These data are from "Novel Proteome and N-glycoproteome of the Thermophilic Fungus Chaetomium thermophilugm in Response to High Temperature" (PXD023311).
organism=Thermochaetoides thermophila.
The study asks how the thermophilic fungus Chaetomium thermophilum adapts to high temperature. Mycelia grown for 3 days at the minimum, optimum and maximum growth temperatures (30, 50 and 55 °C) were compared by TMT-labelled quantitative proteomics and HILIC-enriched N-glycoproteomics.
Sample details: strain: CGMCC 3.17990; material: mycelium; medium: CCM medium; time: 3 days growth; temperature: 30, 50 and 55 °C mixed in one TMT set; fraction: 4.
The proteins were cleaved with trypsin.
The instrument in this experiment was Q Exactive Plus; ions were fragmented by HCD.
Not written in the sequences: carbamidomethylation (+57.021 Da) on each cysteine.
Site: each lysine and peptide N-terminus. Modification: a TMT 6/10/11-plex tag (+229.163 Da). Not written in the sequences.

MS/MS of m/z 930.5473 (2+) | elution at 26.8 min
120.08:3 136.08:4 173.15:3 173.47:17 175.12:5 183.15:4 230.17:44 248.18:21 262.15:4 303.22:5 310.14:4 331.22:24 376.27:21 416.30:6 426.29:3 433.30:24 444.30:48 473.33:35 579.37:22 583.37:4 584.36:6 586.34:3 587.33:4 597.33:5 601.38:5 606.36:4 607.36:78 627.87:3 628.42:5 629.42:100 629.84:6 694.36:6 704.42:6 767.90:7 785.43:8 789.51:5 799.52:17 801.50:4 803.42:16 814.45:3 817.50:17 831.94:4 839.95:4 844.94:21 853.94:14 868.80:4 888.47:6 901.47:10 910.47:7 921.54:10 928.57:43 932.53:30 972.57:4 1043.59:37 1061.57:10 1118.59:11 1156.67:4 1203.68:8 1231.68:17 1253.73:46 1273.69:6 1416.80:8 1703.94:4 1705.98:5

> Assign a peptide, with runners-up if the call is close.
{"TLYPIN[Deamidated]EGIPVGK": "99%"}

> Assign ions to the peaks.
136.08,Imm-Y
230.17,intact tag
303.22,a1
331.22,b1
376.27,y1
416.30,a2
426.29,b2-H2O
433.30,y2
444.30,b2
579.37,a3
607.36,b3
629.42,y4
704.42,b4
789.51,a5
799.52,y6
817.50,b5
921.54,precursor-H2O 2+
928.57,y7
932.53,b6
1043.59,y8
1061.57,b7
1118.59,b8
1156.67,y9
1203.68,a9
1231.68,b9
1253.73,y10
1416.80,y11